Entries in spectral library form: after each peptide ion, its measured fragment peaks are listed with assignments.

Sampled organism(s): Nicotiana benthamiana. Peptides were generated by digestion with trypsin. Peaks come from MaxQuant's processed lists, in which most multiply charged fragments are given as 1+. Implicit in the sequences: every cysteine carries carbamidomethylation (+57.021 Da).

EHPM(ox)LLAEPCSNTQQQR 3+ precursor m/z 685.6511
102.055 8 a1
115.086 4
120.081 15
129.102 4
136.076 2
147.113 3
175.119 9 y1
189.087 2
201.087 3
230.096 7
233.165 41
258.091 5
261.159 15
303.177 5 y2
318.181 5
355.069 3
358.181 2 PM(ox)L internal
369.187 2 b6²⁺
405.213 2
430.088 3
431.237 4 y3
440.250 2
474.228 3
483.228 2
515.281 5
533.306 3
537.243 2
546.249 3
559.296 6 y4
564.800 2
624.281 7 b5
657.380 3
660.341 8 y5
667.320 2
671.346 5 PM(ox)LLAE internal
693.336 8
709.371 4 a6
719.355 2 b6-H2O
737.361 6 b6
738.376 2
764.375 4
774.382 9 y6
808.402 14 b7
821.394 7
844.398 3 y7-NH3
861.416 21 y7
873.450 4 b8-CH4SO
878.414 21
909.454 2 a8
919.434 5 b8-H2O
937.444 26 b8
965.445 17
1016.599 35
1021.450 8 y8
1052.480 9
1085.517 3
1091.495 3
1100.479 15 y9-H2O
1109.499 75
1118.498 63 y9
1222.586 5
1305.642 3
1351.654 8
1369.697 100
Assignment confidence: confident

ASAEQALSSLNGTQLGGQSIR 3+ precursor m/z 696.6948
101.071 12 imm. Q
120.081 12
129.102 8
131.081 4 a2
136.075 6
147.113 7
159.076 6 b2
159.113 11
175.119 11 y1
187.107 6
187.144 16
201.087 6 AE internal
201.123 4 LS internal
212.103 11 b3-H2O
215.139 5
228.134 4 LN internal
230.113 4 b3
244.092 4
255.108 4
270.144 4
294.181 5
329.145 5 AEQ internal
359.156 7 b4
375.235 7 y3
487.214 8 b5
558.252 13 b6
560.315 18 y5
600.301 6
617.336 100 y6
643.341 4 a7
653.328 4 b7-H2O
671.336 14 b7
726.338 5
730.420 57 y7
740.353 4 b8-H2O
758.367 4 b8
809.368 4
827.388 5 b9-H2O
840.467 7 y8-H2O
841.452 6 y8-NH3
858.478 32 y8
940.469 4 b10-H2O
959.528 8 y9
981.552 4
985.591 8
995.588 7
998.534 7 y10-H2O
1016.548 14 y10
1095.552 7
1112.576 11 y11-H2O
1130.589 14 y11
1145.603 5
1148.648 5
1194.570 7
1205.663 14
1212.585 4 b13-H2O
1373.766 4
1382.701 5
1391.773 74
1399.725 7 y14-H2O
1597.855 4
1693.902 5
1800.813 7
1899.875 4
Assignment confidence: confident

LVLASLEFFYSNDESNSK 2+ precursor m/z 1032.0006
120.081 26 imm. F
129.102 17 y1-H2O
136.076 32 imm. Y
147.113 16 y1
169.133 11
175.119 23
183.149 14
185.128 13 LA internal
185.165 41 a2
197.128 10
201.123 13 SL internal
211.144 11
213.160 78 b2
215.139 10
235.107 10
254.150 17 LAS-H2O internal
272.123 14
272.159 13 LAS internal
284.197 12 VLA internal
301.186 11
306.145 17
326.244 44 b3
330.164 9 SLE internal
367.234 11
371.228 9 VLAS internal
395.265 19
397.280 14 b4
435.220 20 y4
439.254 10
458.234 17
466.302 19 b5-H2O
484.314 14 b5
564.262 17 y5
579.389 11 b6-H2O
614.327 12
679.288 16 y6
749.374 19
793.329 22 y7
840.389 10
855.471 12
880.361 64 y8
967.471 15
1014.492 10
1023.523 10
1043.425 78 y9
1052.551 10
1058.582 23
1097.551 14
1139.575 14
1147.599 12
1181.597 13
1190.491 94 y10
1316.742 11
1337.562 100 y11
1448.593 12 y12-H2O
1466.588 71
1520.770 18
1558.802 51
1579.673 29
1626.886 17
1666.720 45 y14
1737.759 24 y15
1850.850 10 y16
1959.022 35
Assignment confidence: confident